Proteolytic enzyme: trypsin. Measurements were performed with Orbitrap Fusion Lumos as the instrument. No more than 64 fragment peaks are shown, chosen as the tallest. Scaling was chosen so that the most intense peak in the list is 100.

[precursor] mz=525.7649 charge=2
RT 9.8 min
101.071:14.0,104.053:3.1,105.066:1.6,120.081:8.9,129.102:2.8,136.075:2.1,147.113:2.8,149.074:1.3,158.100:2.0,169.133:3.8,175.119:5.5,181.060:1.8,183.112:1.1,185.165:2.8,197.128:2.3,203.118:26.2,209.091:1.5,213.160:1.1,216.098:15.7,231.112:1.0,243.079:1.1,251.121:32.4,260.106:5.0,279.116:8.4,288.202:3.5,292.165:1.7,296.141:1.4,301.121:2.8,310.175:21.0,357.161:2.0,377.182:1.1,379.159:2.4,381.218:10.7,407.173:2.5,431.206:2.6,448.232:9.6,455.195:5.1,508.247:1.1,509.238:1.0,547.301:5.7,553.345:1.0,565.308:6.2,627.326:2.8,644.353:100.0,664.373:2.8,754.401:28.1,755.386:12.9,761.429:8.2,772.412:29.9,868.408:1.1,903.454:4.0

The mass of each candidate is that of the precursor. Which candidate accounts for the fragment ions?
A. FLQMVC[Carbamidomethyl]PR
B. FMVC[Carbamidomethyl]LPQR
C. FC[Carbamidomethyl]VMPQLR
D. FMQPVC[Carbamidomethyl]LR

Option D: FMQPVC[Carbamidomethyl]LR. Matching b and y ions: 2 for A, 4 for B, 5 for C and 9 for D.

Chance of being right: 99%
Fragment matches:
644.353	y5
251.121	a2
772.412	y6
101.071	Imm-Q
755.386	y6-NH3
448.232	y3
120.081	Imm-F
279.116	b2
547.301	y4
175.119	y1
260.106	internal MQ
903.454	y7
169.133	internal PV-CO
288.202	y2
104.053	Imm-M
627.326	y5-NH3
431.206	y3-NH3
407.173	b3
197.128	internal PV
357.161	internal MQP